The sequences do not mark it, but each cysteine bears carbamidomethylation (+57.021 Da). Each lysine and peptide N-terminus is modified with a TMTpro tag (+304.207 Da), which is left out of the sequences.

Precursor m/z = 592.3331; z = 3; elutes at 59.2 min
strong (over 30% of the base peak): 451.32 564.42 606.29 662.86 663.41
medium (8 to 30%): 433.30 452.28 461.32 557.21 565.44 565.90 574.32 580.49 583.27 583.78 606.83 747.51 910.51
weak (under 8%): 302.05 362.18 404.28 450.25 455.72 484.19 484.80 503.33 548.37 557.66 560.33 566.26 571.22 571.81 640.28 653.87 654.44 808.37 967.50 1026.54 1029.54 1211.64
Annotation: 451.32 y1; 564.42 y2; 808.37 y4; 404.28 b1; 747.51 b5; 910.51 b6; 455.72 b6(2+); 967.50 b7; 484.19 b7(2+); 1211.64 b9; 606.29 b9(2+); 662.86 b10(2+); 653.87 b10-H2O(2+); 433.30 y5(2+) or y1-H2O; 452.28 y1+i; 565.44 y2+i
Assignment: VTGNAYGDEIK
ID confidence: very strong, 99%
Mods: only the fixed ones
Formula: C66[13C]14H129N15[15N]4O25
Error: +0.9 ppm
Matched intensity: 60%
Backbone bonds with an ion: 6 of 10
Species: Streptomyces formicae
Residues whose order the peaks leave open: T2-A5, D8-E9

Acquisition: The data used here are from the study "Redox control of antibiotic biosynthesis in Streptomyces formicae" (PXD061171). Species of origin: Streptomyces formicae. Biomass from SFM agar (5 days, cellophane) lysed in SDS, chloroform/methanol precipitation, trypsin digestion in SDC, TMT16plex labelling, pooled, high-pH reversed-phase fractionation, LC-MS/MS on Orbitrap Eclipse. The sample: material: whole-cell biomass; medium: SFM agar; time: 5 days growth. Proteins were digested with trypsin. The measurements used Orbitrap Eclipse as the mass spectrometer and CID for fragmentation. Fragment m/z values are accurate only to about 0.5.